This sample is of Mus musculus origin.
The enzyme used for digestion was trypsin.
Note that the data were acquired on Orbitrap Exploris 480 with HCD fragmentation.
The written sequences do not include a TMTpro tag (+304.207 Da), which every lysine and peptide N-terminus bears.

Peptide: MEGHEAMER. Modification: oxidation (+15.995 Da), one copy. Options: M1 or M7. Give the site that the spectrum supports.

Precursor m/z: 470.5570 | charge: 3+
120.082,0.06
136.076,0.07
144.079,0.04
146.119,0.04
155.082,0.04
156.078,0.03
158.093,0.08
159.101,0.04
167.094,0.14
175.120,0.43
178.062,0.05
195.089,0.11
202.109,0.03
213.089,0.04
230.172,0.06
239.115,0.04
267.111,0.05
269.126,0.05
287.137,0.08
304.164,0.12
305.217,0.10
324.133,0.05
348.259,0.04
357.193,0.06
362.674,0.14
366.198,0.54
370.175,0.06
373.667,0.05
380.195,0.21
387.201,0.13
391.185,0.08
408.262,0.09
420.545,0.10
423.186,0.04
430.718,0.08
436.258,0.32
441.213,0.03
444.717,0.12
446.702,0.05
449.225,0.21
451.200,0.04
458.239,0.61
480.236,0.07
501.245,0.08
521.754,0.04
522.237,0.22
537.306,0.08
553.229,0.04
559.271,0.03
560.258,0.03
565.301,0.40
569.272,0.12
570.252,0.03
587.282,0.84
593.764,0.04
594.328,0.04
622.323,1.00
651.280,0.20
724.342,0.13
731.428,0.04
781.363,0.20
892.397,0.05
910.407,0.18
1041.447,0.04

Localized to M7: MEGHEAM(+15.99)ER. b1 at 436.258, b2 at 565.301 and b3 at 622.323 can be explained by M7 but not by M1.

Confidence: high
Labelled peaks: y1 at 175.120, y2 at 304.164, y3 at 451.200, y4 at 522.237, y5 at 651.280, y7(2+) at 423.186, b1 at 436.258, b2 at 565.301, b3 at 622.323, b4(2+) at 380.195, b5(2+) at 444.717, b6(2+) at 480.236, y1-NH3 at 158.093, y2-NH3 at 287.137, y3-CH4SO at 387.201, y4-CH4SO at 458.239, y5-CH4SO at 587.282, y6-CH4SO at 724.342, y7-CH4SO at 781.363, y7-CH4SO(2+) at 391.185, y8-CH4SO at 910.407, a1 at 408.262, a2 at 537.306, a3 at 594.328, precursor-CH4SO(3+) at 449.225, GH-CO internal at 167.094, GH internal at 195.089, HE-CO internal at 239.115, HE internal at 267.111, EGH internal at 324.133, intact tag at 305.217